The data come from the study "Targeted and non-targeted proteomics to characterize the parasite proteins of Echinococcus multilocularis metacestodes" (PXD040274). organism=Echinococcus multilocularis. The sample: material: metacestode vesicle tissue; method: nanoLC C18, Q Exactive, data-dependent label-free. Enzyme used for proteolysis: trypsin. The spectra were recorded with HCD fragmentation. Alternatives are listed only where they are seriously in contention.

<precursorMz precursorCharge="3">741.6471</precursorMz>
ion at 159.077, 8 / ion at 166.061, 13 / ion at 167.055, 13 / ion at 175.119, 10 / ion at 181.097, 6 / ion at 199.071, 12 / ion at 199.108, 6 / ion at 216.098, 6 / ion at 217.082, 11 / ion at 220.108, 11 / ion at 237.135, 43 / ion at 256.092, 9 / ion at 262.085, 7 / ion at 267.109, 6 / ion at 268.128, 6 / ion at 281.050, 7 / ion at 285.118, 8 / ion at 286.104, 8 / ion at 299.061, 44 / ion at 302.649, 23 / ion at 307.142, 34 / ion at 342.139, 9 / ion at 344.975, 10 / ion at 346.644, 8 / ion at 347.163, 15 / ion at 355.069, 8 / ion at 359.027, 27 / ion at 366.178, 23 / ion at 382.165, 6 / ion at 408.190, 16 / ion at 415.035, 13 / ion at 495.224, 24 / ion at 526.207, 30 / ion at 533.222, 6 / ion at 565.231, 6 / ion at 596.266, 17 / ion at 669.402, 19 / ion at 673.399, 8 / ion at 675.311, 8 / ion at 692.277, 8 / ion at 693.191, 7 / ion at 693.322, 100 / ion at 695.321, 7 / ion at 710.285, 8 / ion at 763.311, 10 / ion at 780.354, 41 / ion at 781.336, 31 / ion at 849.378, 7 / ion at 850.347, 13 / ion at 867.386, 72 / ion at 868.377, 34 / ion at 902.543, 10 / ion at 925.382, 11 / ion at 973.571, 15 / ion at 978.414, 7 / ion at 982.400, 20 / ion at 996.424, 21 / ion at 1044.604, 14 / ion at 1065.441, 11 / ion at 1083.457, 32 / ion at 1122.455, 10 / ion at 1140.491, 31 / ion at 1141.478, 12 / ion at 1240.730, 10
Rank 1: VHEC(cam)PSASGGTGSESSPTSTC(cam)K (high, 99%)
Modified residues: carbamidomethylation on C4 and carbamidomethylation on C21
Molecular formula: C86H139N27O38S2
Theoretical neutral mass: 2221.9216 Da
Mass error: -0.9 ppm
Intensity explained: 70%
Cleavages seen: 18 of 21
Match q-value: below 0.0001
Taxon: Echinococcus multilocularis
Neutral mass: 2221.919 Da
Residues whose order the peaks leave open: V1-H2, P5-S6, C21-K22
Matched peaks:
159.077,internal SA
181.097,internal PT-H2O
199.071,internal SE-H2O
199.108,internal PT
216.098,internal ASG
217.082,internal SE
237.135,b2
262.085,internal TC(cam)
267.109,internal HE
307.142,y2
346.644,b6-H2O++
347.163,y6++
366.178,b3
382.165,b7-H2O++
408.190,y3
495.224,y4
526.207,b4
533.222,b11-H2O++
596.266,y5
675.311,y6-H2O
692.277,b6-H2O
693.322,y6
710.285,b6
763.311,b7-H2O
780.354,y7
781.336,b7
849.378,y18++
850.347,b8-H2O
867.386,y8
868.377,b8
925.382,b9
978.414,y9-H2O
982.400,b10
996.424,y9
1065.441,b11-H2O
1083.457,b11
1122.455,b12-H2O
1140.491,b12